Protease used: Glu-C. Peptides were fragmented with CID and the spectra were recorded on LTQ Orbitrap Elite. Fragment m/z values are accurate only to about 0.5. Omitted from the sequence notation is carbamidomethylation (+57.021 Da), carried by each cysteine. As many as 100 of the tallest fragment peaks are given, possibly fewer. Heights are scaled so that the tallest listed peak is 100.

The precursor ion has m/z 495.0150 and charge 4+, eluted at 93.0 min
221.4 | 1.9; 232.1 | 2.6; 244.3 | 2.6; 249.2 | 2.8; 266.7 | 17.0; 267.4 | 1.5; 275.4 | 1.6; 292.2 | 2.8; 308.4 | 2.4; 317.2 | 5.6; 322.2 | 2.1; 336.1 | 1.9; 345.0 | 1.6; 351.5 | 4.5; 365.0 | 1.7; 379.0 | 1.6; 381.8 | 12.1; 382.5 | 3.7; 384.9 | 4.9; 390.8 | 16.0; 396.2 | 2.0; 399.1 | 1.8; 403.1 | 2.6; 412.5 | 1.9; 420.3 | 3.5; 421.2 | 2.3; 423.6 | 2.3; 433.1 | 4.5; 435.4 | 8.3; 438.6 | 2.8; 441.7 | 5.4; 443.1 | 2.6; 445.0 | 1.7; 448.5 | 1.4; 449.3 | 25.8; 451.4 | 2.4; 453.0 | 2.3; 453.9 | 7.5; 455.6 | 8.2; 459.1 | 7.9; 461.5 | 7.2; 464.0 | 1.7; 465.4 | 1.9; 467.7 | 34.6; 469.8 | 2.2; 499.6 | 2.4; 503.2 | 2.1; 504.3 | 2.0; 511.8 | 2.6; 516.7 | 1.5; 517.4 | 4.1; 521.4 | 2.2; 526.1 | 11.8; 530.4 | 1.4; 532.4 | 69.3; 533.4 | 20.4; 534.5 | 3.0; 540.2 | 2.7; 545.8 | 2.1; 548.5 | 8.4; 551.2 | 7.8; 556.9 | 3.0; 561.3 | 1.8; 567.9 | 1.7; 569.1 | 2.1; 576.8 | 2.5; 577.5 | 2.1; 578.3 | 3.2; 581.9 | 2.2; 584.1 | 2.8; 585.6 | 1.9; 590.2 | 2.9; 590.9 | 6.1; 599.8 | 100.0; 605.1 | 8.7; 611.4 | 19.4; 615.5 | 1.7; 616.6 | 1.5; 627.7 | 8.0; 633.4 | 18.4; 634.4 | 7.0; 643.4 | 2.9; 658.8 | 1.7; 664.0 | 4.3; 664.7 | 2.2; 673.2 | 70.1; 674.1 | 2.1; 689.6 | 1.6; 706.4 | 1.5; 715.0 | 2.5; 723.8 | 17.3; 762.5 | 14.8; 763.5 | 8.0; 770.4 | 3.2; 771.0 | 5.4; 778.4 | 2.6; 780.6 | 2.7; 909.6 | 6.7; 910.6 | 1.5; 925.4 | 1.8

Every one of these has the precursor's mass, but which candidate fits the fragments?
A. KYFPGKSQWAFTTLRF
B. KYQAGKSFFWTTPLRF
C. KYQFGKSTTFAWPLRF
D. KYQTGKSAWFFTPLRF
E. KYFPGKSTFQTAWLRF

KYQTGKSAWFFTPLRF, listed as D.

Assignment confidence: secure, 99%
Matched peaks: 322.2: y2, 435.4: y3, 532.4: y4, 266.7: y4++, 633.4: y5, 780.6: y6, 390.8: y6++, 467.7: y11+++, 292.2: b2, 420.3: b3, 521.4: b4, 578.3: b5, 526.1: b9++, 599.8: b10++, 673.2: b11++, 449.3: b11+++, 723.8: b12++, 605.1: b15+++, 762.5: y6-H2O, 548.5: y8-H2O++, 533.4: y4 iso1, 634.4: y5 iso1